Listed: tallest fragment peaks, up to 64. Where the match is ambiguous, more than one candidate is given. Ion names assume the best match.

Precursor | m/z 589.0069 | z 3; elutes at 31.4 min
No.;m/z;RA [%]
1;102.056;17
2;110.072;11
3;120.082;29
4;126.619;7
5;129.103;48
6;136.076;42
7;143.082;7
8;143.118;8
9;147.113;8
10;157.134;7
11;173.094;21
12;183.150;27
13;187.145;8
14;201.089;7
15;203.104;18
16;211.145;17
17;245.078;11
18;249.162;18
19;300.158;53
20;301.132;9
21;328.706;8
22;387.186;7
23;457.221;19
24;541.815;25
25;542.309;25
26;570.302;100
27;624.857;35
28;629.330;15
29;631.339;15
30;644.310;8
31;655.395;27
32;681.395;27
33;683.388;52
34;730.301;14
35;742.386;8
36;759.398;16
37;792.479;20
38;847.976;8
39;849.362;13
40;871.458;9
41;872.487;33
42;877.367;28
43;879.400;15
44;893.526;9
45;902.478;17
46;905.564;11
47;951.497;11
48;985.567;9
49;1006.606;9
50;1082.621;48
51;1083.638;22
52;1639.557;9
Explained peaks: 570.302 b_5 | 683.388 b_6 | 1082.621 y_9 | 129.103 y_1-H2O | 872.487 y_7 | 655.395 a_6 | 681.395 b_12++ | 542.309 a_5 | 541.815 y_9++ | 457.221 b_4 | 102.056 a_1 | 759.398 y_6 | 631.339 y_5 | 1006.606 b_9 | 985.567 y_8 | 893.526 b_8 | 742.386 y_6-NH3 | 147.113 y_1 | 387.186 y_3-NH3
Matches:
1) ERGNLIPILQQVQEK (99%)
Modified residues: none | Calculated monoisotopic mass: 1763.9894 Da | Precursor mass error: +5.4 ppm | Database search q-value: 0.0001

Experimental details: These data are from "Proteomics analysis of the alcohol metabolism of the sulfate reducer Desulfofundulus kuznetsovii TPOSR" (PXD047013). The biological material was derived from Desulfofundulus sp. TPOSR. Conditions of this sample: strain: TPOSR (DSM 110707); genome: GCF_011393055.1; material: cells; treatment: lactate (20 mM) as electron donor; time: mid-exponential phase. enzyme=trypsin. For these measurements the instrument was Orbitrap Exploris 480 and fragmentation was done by HCD.